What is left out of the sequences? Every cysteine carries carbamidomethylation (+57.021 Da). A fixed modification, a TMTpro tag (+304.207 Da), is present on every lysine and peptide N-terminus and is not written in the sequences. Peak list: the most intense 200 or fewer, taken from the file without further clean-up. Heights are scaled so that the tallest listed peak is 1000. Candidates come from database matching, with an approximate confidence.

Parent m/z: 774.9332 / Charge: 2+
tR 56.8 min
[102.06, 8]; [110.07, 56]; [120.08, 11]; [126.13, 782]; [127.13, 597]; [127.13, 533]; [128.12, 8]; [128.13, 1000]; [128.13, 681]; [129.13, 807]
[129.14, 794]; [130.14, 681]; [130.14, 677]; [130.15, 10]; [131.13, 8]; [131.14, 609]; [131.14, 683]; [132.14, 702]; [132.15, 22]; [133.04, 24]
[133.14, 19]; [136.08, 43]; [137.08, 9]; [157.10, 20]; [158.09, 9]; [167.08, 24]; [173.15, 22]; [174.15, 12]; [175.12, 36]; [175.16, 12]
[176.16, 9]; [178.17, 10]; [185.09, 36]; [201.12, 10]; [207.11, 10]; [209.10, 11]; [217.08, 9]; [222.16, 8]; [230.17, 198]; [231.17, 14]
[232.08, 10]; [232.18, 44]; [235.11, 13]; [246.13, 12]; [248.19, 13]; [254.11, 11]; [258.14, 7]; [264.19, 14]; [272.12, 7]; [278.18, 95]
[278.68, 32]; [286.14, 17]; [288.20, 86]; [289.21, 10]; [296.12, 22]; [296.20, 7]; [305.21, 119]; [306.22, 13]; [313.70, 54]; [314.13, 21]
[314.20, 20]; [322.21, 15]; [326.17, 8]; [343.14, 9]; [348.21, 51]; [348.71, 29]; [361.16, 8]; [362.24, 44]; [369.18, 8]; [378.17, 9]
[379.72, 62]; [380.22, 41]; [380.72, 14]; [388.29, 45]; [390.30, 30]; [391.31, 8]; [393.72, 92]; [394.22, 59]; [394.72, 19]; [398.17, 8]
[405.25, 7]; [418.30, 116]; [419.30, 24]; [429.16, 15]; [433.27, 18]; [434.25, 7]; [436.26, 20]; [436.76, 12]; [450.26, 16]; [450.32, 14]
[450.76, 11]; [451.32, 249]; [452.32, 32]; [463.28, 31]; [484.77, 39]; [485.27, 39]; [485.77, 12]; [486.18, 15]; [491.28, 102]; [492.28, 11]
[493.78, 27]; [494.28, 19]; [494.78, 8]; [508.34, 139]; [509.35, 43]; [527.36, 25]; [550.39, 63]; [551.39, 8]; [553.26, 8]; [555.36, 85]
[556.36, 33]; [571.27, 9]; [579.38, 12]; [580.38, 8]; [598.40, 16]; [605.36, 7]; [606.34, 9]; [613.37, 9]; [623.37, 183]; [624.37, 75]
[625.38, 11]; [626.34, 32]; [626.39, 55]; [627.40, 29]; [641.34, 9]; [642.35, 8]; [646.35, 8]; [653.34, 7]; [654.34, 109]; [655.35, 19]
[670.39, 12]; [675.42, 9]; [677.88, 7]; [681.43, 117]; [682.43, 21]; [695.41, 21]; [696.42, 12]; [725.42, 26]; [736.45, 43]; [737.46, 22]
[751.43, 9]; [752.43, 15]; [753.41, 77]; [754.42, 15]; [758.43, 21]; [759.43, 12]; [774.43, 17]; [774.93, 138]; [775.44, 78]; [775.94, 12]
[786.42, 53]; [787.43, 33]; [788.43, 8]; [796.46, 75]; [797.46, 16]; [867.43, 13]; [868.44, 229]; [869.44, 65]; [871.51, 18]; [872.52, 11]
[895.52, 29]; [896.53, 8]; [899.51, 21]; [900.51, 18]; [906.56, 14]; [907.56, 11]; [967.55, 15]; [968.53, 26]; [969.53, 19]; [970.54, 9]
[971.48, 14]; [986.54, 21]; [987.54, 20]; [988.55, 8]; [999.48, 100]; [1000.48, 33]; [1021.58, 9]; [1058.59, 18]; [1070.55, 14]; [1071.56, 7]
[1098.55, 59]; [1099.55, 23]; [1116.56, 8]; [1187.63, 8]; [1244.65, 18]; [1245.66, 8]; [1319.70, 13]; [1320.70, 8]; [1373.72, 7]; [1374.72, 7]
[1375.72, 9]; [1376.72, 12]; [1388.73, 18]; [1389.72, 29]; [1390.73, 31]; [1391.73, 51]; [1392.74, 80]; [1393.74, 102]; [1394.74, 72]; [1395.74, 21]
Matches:
* GEYVDMVK	firm, 99%
Molecular formula: C57[13C]14H115N11[15N]4O20S | Theoretical neutral mass: 1547.8515 Da | Mass error: +0.2 ppm | Cleavages seen: 7 of 7 | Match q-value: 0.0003 | Precursor neutral mass: 1547.852 Da | Residues the ladder does not order: none
Fragment assignments:
128.13,reporter ion
129.13,reporter ion
129.14,reporter ion
126.13,reporter ion
132.14,reporter ion
131.14,reporter ion
128.13,reporter ion
130.14,reporter ion
130.14,reporter ion
131.14,reporter ion
127.13,reporter ion
127.13,reporter ion
451.32,y1
868.44,b5
774.93,p²⁺
305.21,tag ion
681.43,y3
654.34,b3
491.28,b2
999.48,b6
775.44,p²⁺+i
753.41,b4
796.46,y4
869.44,b5+i
550.39,y2
1098.55,b7
362.24,b1
136.08,immonium Y
1000.48,b6+i
626.34,a3
452.32,y1+i
463.28,a2
895.52,y5
725.42,a4
1099.55,b7+i
132.15,reporter ion
682.43,y3+i
655.35,b3+i
133.14,reporter ion
1058.59,y6
797.46,y4+i
754.42,b4+i
971.48,a6
1070.55,a7
306.22,tag ion+i
775.94,p²⁺+2i
492.28,b2+i
130.15,reporter ion
378.17,internal YVD
137.08,immonium Y+i
551.39,y2+i
131.13,reporter ion
102.06,immonium E
896.53,y5+i
1187.63,y7
1071.56,a7+i

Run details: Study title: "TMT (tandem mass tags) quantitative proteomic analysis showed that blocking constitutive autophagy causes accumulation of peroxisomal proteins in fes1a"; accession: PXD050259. Sample organism: Arabidopsis thaliana. Experimental condition: material: seedlings; medium: MS solid medium. The proteins underwent trypsin digestion. The measurements used Q Exactive HF as the mass spectrometer and HCD for fragmentation.